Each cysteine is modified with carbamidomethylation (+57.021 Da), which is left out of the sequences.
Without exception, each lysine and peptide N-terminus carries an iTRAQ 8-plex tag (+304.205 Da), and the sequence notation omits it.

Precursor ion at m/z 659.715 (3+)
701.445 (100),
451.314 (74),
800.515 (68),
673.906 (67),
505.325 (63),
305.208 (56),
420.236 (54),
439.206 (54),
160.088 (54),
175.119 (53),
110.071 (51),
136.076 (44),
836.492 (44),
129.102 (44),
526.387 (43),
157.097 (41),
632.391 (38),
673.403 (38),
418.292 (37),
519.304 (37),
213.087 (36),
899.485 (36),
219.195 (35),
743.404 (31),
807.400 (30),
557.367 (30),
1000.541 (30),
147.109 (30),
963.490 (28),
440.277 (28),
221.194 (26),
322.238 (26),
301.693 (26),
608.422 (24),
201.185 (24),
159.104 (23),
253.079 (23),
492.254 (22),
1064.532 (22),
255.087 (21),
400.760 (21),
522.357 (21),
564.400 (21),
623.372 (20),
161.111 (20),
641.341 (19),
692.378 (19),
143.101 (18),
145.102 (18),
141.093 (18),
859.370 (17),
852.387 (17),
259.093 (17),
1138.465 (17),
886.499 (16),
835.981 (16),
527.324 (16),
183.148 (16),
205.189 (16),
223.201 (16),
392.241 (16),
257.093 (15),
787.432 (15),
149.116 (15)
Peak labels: 175.119 = y1, 492.254 = y4, 692.378 = y6, 807.400 = y7, 963.490 = y9, 1064.532 = y10, 392.241 = b1, 505.325 = b2, 701.445 = b4, 800.515 = b5, 527.324 = y5-CH4SO, 743.404 = y7-CH4SO, 899.485 = y9-CH4SO, 1000.541 = y10-CH4SO
Shortlist:
1) SLPVVLTGVDTVVM[+15.9949]AR, 0.99
Calculated mass: 1976.1283 Da
Explained intensity: 26%
Backbone bonds with an ion: 10 of 15
Measured neutral mass: 1976.123 Da

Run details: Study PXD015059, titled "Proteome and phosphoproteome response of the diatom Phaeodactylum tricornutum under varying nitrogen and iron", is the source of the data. Sample origin: Phaeodactylum tricornutum. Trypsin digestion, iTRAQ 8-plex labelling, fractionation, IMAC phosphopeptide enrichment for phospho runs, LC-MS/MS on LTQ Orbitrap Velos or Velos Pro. Experimental condition: material: cells. Proteolytic enzyme: trypsin. MS/MS acquired on LTQ Orbitrap Velos.